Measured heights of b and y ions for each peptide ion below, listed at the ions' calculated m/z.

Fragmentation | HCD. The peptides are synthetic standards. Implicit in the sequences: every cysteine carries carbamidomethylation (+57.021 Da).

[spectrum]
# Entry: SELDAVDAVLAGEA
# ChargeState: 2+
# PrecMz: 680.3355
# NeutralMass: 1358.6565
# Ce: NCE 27
# M/Z;abundance;label
217.082;67;b2
219.098;25;y2
276.119;62;y3
330.166;14;b3
347.156;56;y4
445.193;19;b4
460.240;88;y5
516.230;38;b5
559.309;24;y6
730.325;15;b7
801.362;54;b8
900.431;100;b9
1013.515;41;b10
1084.552;13;b11
1141.573;16;b12

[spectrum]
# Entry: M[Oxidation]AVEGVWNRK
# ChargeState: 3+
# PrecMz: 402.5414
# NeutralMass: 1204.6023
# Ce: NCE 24
# M/Z;abundance;label
147.113;9;y1
209.132;2;y3++
219.080;17;b2
302.172;58;y4++
303.214;6;y2
318.148;13;b3
351.706;12;y5++
380.217;73;y6++
417.257;55;y3
444.738;85;y7++
447.191;2;b4
494.272;92;y8++
504.212;11;b5
529.791;60;y9++
603.336;100;y4
702.405;4;y5
759.426;21;y6
888.469;10;y7

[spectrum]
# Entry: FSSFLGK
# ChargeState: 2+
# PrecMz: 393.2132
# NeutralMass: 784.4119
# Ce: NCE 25
# M/Z;abundance;label
147.113;3;y1
204.134;19;y2
235.108;25;b2
276.163;1;y5++
317.218;13;y3
319.679;1;y6++
322.140;5;b3
464.287;9;y4
469.208;1;b4
551.319;74;y5
638.351;100;y6

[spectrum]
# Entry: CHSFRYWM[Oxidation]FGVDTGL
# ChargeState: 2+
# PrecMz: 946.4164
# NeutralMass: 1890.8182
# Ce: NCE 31
# M/Z;abundance;label
189.123;10;y2
290.171;21;y3
298.097;100;b2
385.129;16;b3
405.198;20;y4
519.224;7;b7++
592.742;42;b8++
666.276;21;b9++
688.298;10;b5
694.787;90;b10++
708.356;6;y7
744.321;30;b11++
801.834;57;b12++
851.362;19;b6
852.358;10;b13++
880.869;16;b14++
1037.441;38;b7
1184.476;25;b8
1331.545;9;b9
1388.566;6;b10
1487.635;18;b11

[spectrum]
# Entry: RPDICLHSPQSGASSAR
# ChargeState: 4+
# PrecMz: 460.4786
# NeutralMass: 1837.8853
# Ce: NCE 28
# M/Z;abundance;label
175.119;20;y1
210.614;9;y4++
246.132;4;y5++
246.156;16;y2
254.161;4;b2
321.655;3;b5++
333.188;33;y3
369.188;21;b3
402.201;4;b10+++
420.220;100;y4
431.212;5;b11+++
446.727;11;b7++
482.272;13;b4
490.243;28;b8++
491.257;36;y5
538.769;19;b9++
548.279;38;y6
602.798;37;b10++
635.311;30;y7
646.314;9;b11++
674.825;31;b12++
710.344;6;b13++
755.387;7;b6
892.446;10;b7
979.478;14;b8

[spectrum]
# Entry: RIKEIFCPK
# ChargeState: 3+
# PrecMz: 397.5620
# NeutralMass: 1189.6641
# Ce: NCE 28
# M/Z;abundance;label
147.113;14;y1
199.647;2;b3++
244.166;90;y2
264.169;41;b4++
270.192;29;b2
276.136;6;y4++
320.711;18;b5++
332.678;5;y5++
394.245;4;b6++
398.287;53;b3
404.196;42;y3
461.247;2;y7++
474.260;6;b7++
522.787;3;b8++
527.330;56;b4
551.265;100;y4
640.414;8;b5
664.349;38;y5
787.482;3;b6
793.391;15;y6

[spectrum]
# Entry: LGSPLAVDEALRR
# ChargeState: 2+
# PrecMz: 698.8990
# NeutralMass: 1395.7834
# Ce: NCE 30
# M/Z;abundance;label
175.119;51;y1
258.145;19;b3
355.198;6;b4
468.282;6;b5
515.341;15;y4
539.319;9;b6
570.330;100;y10++
613.846;40;y11++
642.357;22;y12++
644.384;93;y5
753.414;42;b8
759.411;7;y6
1222.679;29;b12

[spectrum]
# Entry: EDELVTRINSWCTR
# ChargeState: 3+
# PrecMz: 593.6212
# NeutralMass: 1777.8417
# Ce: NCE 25
# M/Z;abundance;label
175.119;1;y1
218.602;1;y3++
245.077;7;b2
276.167;1;y2
311.642;1;y4++
355.158;1;y5++
374.119;7;b3
412.179;1;y6++
422.214;1;b7++
436.197;5;y3
487.203;2;b4
546.772;10;y8++
586.272;1;b5
597.296;100;y9++
622.277;4;y4
646.830;92;y10++
687.320;1;b6
703.372;31;y11++
709.309;6;y5
767.893;21;y12++
823.352;4;y6
825.407;9;y13++
843.421;1;b7
936.436;2;y7
956.505;1;b8

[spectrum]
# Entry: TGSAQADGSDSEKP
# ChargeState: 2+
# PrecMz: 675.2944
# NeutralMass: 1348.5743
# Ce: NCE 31
# M/Z;abundance;label
116.071;41;y1
159.076;39;b2
244.166;16;y2
246.108;48;b3
317.146;15;b4
445.204;21;b5
516.241;12;b6
631.268;16;b7
719.321;55;y7
834.348;89;y8
905.385;100;y9
1033.443;46;y10
1104.480;14;y11

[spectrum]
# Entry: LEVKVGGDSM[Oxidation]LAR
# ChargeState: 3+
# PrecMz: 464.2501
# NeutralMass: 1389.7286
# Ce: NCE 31
# M/Z;abundance;label
175.119;27;y1
243.134;67;b2
246.156;28;y2
253.641;4;y4++
285.186;3;b5++
297.157;8;y5++
342.208;7;b7++
359.240;59;y3
461.227;3;y9++
470.297;2;b4
506.276;16;y4
525.274;71;y10++
569.366;5;b5
573.297;2;b11++
574.808;66;y11++
593.308;23;y5
626.387;2;b6
639.330;36;y12++
683.409;2;b7
708.334;4;y6
765.356;12;y7
798.436;11;b8
822.377;100;y8
885.468;4;b9
921.446;80;y9
1032.503;2;b10
1049.541;6;y10